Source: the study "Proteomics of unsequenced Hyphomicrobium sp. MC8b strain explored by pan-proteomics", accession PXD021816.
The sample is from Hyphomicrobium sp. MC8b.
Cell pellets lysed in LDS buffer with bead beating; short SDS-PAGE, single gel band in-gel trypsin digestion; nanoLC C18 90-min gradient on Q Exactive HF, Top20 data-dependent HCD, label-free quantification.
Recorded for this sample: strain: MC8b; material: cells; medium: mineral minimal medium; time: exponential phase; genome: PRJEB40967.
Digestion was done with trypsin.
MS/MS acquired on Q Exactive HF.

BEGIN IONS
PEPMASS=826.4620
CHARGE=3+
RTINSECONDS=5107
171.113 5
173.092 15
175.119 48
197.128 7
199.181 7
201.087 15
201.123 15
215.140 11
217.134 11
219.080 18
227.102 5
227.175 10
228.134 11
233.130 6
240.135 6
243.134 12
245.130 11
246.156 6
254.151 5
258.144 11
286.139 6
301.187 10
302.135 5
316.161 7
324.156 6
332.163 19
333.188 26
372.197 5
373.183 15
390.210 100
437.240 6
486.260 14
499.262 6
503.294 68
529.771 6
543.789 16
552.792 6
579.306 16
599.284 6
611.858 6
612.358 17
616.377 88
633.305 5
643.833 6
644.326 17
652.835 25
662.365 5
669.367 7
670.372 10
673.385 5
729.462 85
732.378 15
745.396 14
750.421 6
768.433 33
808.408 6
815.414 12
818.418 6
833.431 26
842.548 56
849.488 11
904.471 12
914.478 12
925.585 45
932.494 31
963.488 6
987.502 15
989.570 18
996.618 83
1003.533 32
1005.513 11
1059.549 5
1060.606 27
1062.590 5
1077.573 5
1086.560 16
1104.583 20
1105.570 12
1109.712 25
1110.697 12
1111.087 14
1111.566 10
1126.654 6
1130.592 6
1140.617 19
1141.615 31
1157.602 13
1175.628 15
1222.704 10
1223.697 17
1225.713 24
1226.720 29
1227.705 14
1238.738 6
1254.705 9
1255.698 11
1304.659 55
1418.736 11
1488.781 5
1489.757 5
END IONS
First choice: VGNAPHGVTVATAEIAM(ox)LLLLGSAR (0.90)
Modified residues: oxidation on M17 | Chemical formula: C108H185N31O33S | Mass error: +6.9 ppm | Measured neutral mass: 2476.364 Da | Order taken from the database: V1-G7, A13-E14, I15-A16
Peak assignments:
m/z 171.113: VA internal
m/z 173.092: AT internal
m/z 175.119: y1
m/z 199.181: LL-CO internal
m/z 201.087: AE internal
m/z 201.123: VT internal
m/z 215.140: EI-CO internal
m/z 219.080: AM(ox) internal
m/z 227.175: LL internal
m/z 240.135: GVT-H2O internal
m/z 243.134: EI internal
m/z 246.156: y2
m/z 258.144: GVT internal
m/z 302.135: TAE internal
m/z 316.161: y3-NH3
m/z 332.163: IAM(ox) internal
m/z 333.188: y3
m/z 372.197: y4-H2O
m/z 373.183: y4-NH3
m/z 390.210: y4
m/z 503.294: y5
m/z 543.789: b12-H2O++
m/z 552.792: b12++
m/z 579.306: b13-H2O++
m/z 616.377: y6
m/z 633.305: b7
m/z 643.833: b14-H2O++
m/z 644.326: b14-NH3++
m/z 652.835: b14++
m/z 729.462: y7
m/z 732.378: b8
m/z 815.414: b9-H2O
m/z 818.418: b17++
m/z 833.431: b9
m/z 842.548: y8
m/z 914.478: b10-H2O
m/z 925.585: y9-CH4SO
m/z 932.494: b10
m/z 996.618: y10-CH4SO
m/z 1003.533: b11
m/z 1086.560: b12-H2O
m/z 1104.583: b12
m/z 1157.602: b13-H2O
m/z 1304.659: b14
m/z 1488.781: b16